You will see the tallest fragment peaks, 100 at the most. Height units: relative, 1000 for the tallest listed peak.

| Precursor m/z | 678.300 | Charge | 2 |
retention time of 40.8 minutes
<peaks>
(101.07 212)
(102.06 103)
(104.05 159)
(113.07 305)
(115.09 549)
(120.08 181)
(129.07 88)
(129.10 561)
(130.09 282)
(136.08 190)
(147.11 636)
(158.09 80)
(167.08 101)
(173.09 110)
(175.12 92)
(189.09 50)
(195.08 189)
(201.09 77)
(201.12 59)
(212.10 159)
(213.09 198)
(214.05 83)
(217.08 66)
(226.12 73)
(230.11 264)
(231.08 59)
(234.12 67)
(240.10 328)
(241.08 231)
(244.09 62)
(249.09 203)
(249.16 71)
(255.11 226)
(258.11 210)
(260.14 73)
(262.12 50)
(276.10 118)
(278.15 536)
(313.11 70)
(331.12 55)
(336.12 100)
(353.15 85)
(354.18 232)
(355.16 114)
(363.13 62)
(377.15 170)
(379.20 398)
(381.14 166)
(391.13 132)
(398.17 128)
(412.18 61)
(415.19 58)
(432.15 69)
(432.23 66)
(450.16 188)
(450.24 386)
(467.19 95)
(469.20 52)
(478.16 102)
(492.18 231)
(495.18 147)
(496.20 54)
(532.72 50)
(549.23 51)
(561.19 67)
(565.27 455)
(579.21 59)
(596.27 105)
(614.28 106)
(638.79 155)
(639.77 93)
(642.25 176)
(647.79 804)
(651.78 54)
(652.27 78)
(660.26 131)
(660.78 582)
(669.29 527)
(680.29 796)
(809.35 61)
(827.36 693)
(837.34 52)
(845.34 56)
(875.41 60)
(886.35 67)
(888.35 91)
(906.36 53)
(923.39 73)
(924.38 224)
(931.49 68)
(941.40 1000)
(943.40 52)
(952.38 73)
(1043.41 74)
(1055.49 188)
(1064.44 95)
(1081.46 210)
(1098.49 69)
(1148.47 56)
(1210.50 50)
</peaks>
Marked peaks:
- 147.11: y1
- 278.15: y2
- 379.20: y3
- 450.24: y4
- 565.27: y5
- 680.29: y6
- 827.36: y7
- 941.40: y8
- 1098.49: y9
- 258.11: b2
- 415.19: b3
- 906.36: b7
- 129.10: y1-H2O
- 130.09: y1-NH3
- 260.14: y2-H2O
- 432.23: y4-H2O
- 809.35: y7-H2O
- 923.39: y8-H2O
- 924.38: y8-NH3
- 1081.46: y9-NH3
- 1210.50: y10-NH3
- 240.10: b2-H2O
- 241.08: b2-NH3
- 398.17: b3-NH3
- 888.35: b7-H2O
- 101.07: a1
- 230.11: a2
- 669.29: p-H2O++
- 173.09: internal AT
- 234.12: internal NF-CO
- 262.12: internal NF
- 377.15: internal NFD
- 492.18: internal NFDD
- 102.06: imm(E)
- 104.05: imm(M)
- 120.08: imm(F)
Likeliest peptide: QER[Deamidated]NFDDATMK (very high, 99%)
Mods: citrullination on R3; Chemical formula: C55H86N16O22S; Calculated monoisotopic mass: 1354.5823 Da; Explained intensity: 54%; Bond coverage: 9 of 10; Measured neutral mass: 1354.585 Da; Order taken from the database: Q1-E2

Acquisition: The sample derives from Homo sapiens. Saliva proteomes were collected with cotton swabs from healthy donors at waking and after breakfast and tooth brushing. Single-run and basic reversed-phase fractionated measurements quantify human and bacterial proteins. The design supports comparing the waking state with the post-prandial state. Experimental condition: material: saliva; clinical group: healthy; fraction: 4. Proteins were proteolysed with trypsin. The fragmentation method was HCD.